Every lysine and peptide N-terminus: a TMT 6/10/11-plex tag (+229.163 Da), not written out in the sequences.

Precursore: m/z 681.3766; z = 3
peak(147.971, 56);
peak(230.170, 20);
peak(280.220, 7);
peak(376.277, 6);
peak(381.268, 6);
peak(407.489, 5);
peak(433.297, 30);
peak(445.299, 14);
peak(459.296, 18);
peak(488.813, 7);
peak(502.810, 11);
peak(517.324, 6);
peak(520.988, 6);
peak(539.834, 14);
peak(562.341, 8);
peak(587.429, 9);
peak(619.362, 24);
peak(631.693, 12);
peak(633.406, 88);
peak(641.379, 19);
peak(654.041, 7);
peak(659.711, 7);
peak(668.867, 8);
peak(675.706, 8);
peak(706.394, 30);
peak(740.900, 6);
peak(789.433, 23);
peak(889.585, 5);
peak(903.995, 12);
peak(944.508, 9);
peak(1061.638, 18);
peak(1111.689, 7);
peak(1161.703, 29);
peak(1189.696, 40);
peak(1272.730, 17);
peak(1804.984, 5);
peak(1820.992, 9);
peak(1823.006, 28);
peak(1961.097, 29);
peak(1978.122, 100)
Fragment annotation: {"1189.696": "b7", "706.394": "y5", "433.297": "y2", "1161.703": "a7", "619.362": "y4", "789.433": "y6-CH4SO", "230.170": "cleaved tag", "459.296": "b4++", "1061.638": "b6", "1272.730": "b8-CH4SO", "502.810": "b5++", "587.429": "b1", "675.706": "p-NH3+++", "562.341": "y3", "668.867": "b8++", "740.900": "b10++", "376.277": "y1"}
Best candidate: KTTQSGQM(ox)SGEGK, 0.99
Formula: C76[13C]12H151N20[15N]3O29S
Precursor error: -0.1 ppm
Matched intensity: 40%
Bonds covered: 10 of 12
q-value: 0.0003
Neutral mass: 2041.108 Da
Stretches of unproven order: T2-Q4

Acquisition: Species sampled: Canis lupus familiaris. Sample conditions: strain: MDCK-II. Enzyme used for proteolysis: trypsin. Mass spectrometer used: Orbitrap Fusion Lumos.